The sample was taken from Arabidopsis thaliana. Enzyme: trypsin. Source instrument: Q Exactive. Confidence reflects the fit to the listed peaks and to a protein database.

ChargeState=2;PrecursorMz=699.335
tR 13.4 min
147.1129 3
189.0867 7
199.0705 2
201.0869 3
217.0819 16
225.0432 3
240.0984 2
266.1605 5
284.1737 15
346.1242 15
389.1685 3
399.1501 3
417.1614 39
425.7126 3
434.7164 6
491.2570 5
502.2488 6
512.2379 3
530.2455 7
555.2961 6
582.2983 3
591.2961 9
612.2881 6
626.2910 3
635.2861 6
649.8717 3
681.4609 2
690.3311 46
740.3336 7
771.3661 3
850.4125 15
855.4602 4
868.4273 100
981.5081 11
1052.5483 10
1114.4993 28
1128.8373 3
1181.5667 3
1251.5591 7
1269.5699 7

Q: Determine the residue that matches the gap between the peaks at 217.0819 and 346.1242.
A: The peaks are 129.0423 apart, matching glutamate (E) with residue mass 129.0426.

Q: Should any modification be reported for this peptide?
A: The answer is no.

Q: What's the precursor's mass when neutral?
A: Mass (neutral) 1396.655 Da, computed as (m/z − 1.00728) × 2.

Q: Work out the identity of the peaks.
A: 147.1129 is y1 +K | 284.1737 is y2 +H | 555.2961 is y4 +RD | 868.4273 is y7 +PTD | 434.7164 is y7²⁺ | 981.5081 is y8 +L | 491.2570 is y8²⁺ | 1052.5483 is y9 +A | 591.2961 is y10²⁺ +E | 217.0819 is b2 +SE | 346.1242 is b3 +E | 417.1614 is b4 +A | 530.2455 is b5 +L | 1114.4993 is b10 | 1251.5591 is b11 +H | 266.1605 is y2-H2O | 850.4125 is y7-H2O | 425.7126 is y7-H2O²⁺ | 582.2983 is y10-H2O²⁺ | 199.0705 is b2-H2O | 399.1501 is b4-H2O | 512.2379 is b5-H2O | 189.0867 is a2 | 389.1685 is a4 | 502.2488 is a5 | 690.3311 is precursor-H2O²⁺ | 201.0869 is int. EA

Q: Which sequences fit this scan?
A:
1) SEEALPTDRDHK, 99%